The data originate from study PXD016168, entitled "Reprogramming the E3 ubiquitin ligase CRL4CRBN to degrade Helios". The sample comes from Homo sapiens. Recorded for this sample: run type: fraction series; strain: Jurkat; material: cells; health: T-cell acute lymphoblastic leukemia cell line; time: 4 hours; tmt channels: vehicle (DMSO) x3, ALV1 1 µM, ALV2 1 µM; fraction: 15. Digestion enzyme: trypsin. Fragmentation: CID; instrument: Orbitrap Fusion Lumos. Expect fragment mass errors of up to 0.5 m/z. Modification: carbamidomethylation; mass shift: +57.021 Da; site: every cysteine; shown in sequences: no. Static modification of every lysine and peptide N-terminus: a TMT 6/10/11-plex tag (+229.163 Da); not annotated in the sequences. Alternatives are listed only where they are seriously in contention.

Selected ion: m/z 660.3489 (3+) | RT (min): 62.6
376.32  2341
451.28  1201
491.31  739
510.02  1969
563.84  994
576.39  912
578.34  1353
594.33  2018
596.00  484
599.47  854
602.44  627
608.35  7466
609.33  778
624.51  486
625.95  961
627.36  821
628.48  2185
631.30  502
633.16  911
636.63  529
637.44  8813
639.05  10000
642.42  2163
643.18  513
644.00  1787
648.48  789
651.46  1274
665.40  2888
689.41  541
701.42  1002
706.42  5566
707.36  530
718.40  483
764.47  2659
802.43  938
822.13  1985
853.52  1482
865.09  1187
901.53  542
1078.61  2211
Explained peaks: y1 +K (376.32), y2 +D (491.31), y3 +S (578.34), y4 +S (665.40), y5 +V (764.47), y6 +H (901.53), y6^2 (451.28), y8^2 +PQ (563.84), y9^2 +F (637.44), b4 (706.42), b5 +F (853.52), b7 +PQ (1078.61), b8^2 +H (608.35), b10^2 +VS (701.42), b12^2 +SD (802.43), y9-H2O^2 (628.48), b4-NH3 (689.41), b8-H2O^2 (599.47), b4 isotope (707.36)
Potential peptides:
1. TM[+15.9949]LDFPQHVSSDK (high, 99%)
Formula: C81[13C]8H141N19[15N]2O27S
Calculated monoisotopic mass: 1978.0236 Da
Bonds covered: 8 of 12
Protein's organism: Homo sapiens
Residues whose order the peaks leave open: T1-D4, P6-Q7